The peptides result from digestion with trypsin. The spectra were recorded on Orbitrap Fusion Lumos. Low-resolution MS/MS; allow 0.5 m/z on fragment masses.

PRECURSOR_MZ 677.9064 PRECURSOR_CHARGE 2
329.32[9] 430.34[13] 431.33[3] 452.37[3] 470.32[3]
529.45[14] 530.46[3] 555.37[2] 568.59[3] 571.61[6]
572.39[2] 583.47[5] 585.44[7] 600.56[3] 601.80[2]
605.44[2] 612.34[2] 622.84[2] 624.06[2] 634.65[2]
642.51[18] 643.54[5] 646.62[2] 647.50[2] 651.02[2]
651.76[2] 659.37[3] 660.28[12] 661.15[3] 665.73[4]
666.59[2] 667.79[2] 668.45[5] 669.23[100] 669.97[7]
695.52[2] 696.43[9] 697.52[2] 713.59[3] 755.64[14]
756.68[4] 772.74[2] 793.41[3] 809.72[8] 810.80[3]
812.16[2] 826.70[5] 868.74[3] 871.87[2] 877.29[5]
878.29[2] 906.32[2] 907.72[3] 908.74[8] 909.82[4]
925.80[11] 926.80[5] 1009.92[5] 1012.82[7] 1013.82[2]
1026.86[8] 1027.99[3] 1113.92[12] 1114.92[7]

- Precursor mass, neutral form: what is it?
  1353.798 Da. Working: subtract the proton mass 1.00728 from the m/z, then multiply by 2.

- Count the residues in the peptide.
  Length: 13 residues.

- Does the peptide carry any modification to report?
  Negative.

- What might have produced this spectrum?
  QLTSGLLLVTGPR [99%]

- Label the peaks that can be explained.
  329.32 is y3 | 430.34 is y4 or b4 | 470.32 is b5-NH3 | 529.45 is y5 | 530.46 is y5 isotope | 583.47 is b6-NH3 | 600.56 is b6 | 642.51 is y6 | 643.54 is y6 isotope | 669.23 is prec-H2O^2+ | 695.52 is b7-H2O | 696.43 is b7-NH3 | 697.52 is b7-NH3 isotope | 713.59 is b7 | 755.64 is y7 | 756.68 is y7 isotope | 809.72 is b8-NH3 | 810.80 is b8-NH3 isotope | 826.70 is b8 | 868.74 is y8 | 925.80 is y9 or b9 | 1012.82 is y10 | 1013.82 is y10 isotope | 1026.86 is b10 | 1027.99 is b10 isotope | 1113.92 is y11 | 1114.92 is y11 isotope